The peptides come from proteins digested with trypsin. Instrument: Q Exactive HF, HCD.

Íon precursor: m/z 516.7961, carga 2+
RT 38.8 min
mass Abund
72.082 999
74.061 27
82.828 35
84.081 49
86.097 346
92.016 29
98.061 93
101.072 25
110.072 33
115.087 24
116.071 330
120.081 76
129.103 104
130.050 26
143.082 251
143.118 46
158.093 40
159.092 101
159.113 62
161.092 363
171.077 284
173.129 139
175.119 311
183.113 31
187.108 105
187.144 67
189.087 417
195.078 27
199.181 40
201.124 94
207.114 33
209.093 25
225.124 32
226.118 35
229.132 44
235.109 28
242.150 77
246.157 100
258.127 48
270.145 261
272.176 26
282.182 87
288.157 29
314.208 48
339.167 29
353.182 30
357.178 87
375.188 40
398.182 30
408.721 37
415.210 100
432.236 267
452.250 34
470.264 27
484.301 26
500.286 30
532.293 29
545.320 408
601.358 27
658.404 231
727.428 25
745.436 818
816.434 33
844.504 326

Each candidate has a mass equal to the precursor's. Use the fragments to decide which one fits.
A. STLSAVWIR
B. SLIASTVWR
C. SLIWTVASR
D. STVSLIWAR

It is D, STVSLIWAR. Match counts for b and y ions: 3 for A, 3 for B, 4 for C and 11 for D.

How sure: confident
Assignments:
* 72.082 = V immonium
* 74.061 = T immonium
* 86.097 = L/I immonium
* 158.093 = y1-17
* 159.092 = W immonium
* 159.113 = int VS-28
* 161.092 = a2
* 171.077 = b2-18
* 173.129 = int TV-28
* 175.119 = y1
* 183.113 = int TV-18
* 187.108 = int VS
* 189.087 = b2
* 201.124 = int TV
* 229.132 = y2-17
* 246.157 = y2
* 270.145 = b3-18
* 288.157 = b3
* 314.208 = int SLI
* 357.178 = b4-18
* 375.188 = b4
* 415.210 = y3-17
* 432.236 = y3
* 470.264 = b5-18
* 500.286 = int SLIW
* 545.320 = y4
* 601.358 = b6
* 658.404 = y5
* 727.428 = y6-18
* 745.436 = y6
* 844.504 = y7